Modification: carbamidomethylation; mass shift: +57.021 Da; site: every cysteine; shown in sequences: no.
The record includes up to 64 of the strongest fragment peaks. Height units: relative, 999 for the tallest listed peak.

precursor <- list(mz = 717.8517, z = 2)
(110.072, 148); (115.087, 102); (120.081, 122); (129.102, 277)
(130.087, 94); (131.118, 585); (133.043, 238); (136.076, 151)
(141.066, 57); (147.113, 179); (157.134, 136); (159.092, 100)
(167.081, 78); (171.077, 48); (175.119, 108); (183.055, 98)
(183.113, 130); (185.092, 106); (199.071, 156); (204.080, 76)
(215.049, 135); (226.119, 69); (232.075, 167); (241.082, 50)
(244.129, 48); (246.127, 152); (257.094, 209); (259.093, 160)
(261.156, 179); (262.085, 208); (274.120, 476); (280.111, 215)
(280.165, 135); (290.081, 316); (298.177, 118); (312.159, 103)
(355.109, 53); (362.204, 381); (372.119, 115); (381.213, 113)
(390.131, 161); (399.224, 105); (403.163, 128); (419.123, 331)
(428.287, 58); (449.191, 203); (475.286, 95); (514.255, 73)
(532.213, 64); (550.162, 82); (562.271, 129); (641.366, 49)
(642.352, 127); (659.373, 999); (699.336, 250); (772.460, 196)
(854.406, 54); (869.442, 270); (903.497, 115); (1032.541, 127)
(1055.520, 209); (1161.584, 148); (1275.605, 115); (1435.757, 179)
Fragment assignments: y6 659.373, b2 274.120, y3 362.204, CEE internal 419.123, y1-H2O 129.102, imm(C(cam)) 133.043, y7 772.460, y2 261.156, y1 147.113, EEM internal 390.131, a2 246.127, y10 1161.584, LPS-H2O internal 280.165, b3 403.163, y6-NH3 642.352, y9 1032.541, LPS internal 298.177, y8 903.497, PSIT internal 399.224, y4 475.286, y1-NH3 130.087, CEEM internal 550.162, b4 532.213, y6-H2O 641.366, y2-NH3 244.129
Peptide: LCEEMLPSITNK
Posterior probability: 99%
PTMs: only the fixed ones; Elemental formula: C60H103N15O21S2; Monoisotopic mass: 1433.6894 Da; Cleavages seen: 9 of 11; Observed mass: 1433.689 Da; Order taken from the database: L1-C2, P7-S8

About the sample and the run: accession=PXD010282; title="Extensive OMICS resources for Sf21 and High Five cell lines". The study's record names Spodoptera frugiperda and Trichoplusia ni. The sample: strain: Sf21; material: cells; extract: tryptic peptides, high pH reversed-phase prefractionated; method: MaxQuant Andromeda peak list, HCD FTMS. The peptides result from digestion with trypsin. Where isotope peaks gave a fragment's charge, it was converted to its singly charged m/z.